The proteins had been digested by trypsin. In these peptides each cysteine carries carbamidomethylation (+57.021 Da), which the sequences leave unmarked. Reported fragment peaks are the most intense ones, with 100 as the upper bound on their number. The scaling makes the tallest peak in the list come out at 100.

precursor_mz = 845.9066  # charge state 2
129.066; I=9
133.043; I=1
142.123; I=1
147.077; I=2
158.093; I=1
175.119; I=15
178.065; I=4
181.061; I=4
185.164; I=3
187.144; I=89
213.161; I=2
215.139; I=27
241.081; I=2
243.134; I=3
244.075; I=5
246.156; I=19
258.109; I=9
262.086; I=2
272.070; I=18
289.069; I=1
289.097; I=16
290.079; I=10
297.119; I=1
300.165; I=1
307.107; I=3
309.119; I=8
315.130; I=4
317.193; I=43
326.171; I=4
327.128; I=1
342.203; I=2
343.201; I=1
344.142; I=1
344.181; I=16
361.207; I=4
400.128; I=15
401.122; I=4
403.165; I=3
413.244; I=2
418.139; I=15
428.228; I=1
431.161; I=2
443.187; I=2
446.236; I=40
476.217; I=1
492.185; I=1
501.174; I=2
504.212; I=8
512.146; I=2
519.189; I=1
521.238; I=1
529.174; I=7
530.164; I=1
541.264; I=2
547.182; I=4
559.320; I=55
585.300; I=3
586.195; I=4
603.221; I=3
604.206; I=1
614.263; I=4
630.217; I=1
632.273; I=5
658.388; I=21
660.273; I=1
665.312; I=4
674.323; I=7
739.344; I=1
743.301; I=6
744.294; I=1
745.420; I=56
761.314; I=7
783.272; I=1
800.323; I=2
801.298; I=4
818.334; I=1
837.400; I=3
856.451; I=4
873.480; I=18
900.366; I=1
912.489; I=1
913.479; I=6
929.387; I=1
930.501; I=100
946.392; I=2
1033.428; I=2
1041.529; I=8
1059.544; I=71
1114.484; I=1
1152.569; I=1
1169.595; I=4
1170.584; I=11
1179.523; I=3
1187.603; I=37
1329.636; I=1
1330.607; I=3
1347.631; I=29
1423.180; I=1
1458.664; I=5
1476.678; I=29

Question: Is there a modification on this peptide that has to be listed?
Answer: No reportable modification.

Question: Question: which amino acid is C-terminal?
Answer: R (arginine).

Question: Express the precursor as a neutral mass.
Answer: 1689.799 Da. Working: subtract the proton mass 1.00728 from the m/z, then multiply by 2.

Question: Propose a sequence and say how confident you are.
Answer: TIECQEGQSVLEAAR - almost certain

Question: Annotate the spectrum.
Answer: 133.043 -> imm C(cam), 158.093 -> y1-NH3, 175.119 -> y1, 185.164 -> int. VL-CO, 187.144 -> a2, 213.161 -> int. VL, 215.139 -> b2, 243.134 -> int. IE, 246.156 -> y2, 258.109 -> int. QE, 262.086 -> int. EC-CO, 272.070 -> int. EC-H2O, 289.097 -> int. CQ, 290.079 -> int. EC, 297.119 -> int. QEG-H2O, 300.165 -> y3-NH3, 315.130 -> int. QEG, 317.193 -> y3, 326.171 -> b3-H2O, 342.203 -> int. VLE, 344.181 -> b3, 400.128 -> int. ECQ-H2O, 403.165 -> int. IEC, 418.139 -> int. ECQ, 428.228 -> y4-H2O, 443.187 -> int. QEGQ, 446.236 -> y4, 476.217 -> a4, 504.212 -> b4, 547.182 -> int. ECQE, 559.320 -> y5, 585.300 -> y11-H2O++, 614.263 -> b5-H2O, 632.273 -> b5, 658.388 -> y6, 665.312 -> y12-H2O++, 674.323 -> y12++, 743.301 -> b6-H2O, 744.294 -> b6-NH3, 745.420 -> y7, 761.314 -> b6, 800.323 -> b7-H2O, 818.334 -> b7, 837.400 -> parent-NH3++, 856.451 -> y8-NH3, 873.480 -> y8, 912.489 -> y9-H2O, 913.479 -> y9-NH3, 930.501 -> y9, 946.392 -> b8, 1033.428 -> b9, 1041.529 -> y10-H2O, 1059.544 -> y10, 1114.484 -> b10-H2O, 1169.595 -> y11-H2O, 1170.584 -> y11-NH3, 1187.603 -> y11, 1330.607 -> y12-NH3, 1347.631 -> y12, 1458.664 -> y13-H2O, 1476.678 -> y13